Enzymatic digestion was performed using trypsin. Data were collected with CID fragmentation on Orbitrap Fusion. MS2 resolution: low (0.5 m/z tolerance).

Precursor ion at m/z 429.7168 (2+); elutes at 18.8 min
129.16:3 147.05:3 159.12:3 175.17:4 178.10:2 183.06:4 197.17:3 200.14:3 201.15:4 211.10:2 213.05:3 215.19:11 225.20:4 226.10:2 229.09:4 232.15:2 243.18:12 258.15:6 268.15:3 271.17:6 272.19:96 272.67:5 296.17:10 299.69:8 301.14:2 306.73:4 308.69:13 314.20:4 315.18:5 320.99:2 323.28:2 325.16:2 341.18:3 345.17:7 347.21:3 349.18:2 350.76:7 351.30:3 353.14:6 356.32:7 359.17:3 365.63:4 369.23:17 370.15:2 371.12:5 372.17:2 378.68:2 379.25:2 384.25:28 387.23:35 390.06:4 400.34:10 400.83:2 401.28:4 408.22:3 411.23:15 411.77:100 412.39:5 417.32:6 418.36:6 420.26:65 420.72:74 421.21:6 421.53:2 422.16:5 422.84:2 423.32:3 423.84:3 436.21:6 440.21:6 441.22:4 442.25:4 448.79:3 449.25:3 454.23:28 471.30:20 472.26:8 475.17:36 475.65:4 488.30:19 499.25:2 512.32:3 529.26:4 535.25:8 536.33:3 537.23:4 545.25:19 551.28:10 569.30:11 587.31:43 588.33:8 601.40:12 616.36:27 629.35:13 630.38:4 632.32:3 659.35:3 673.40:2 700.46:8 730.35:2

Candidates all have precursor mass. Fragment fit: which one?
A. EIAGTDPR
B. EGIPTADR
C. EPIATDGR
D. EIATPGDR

A, i.e. EIAGTDPR.

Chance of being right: 0.99
Assignments:
175.17,y1
215.19,a2
225.20,b2-H2O
243.18,b2
272.19,y2
296.17,b3-H2O
308.69,y6(2+)
314.20,b3
369.23,y3-H2O
387.23,y3
420.72,p-H2O(2+)
454.23,b5-H2O
471.30,y4-NH3
488.30,y4
545.25,y5
569.30,b6-H2O
587.31,b6
588.33,b6 13C
616.36,y6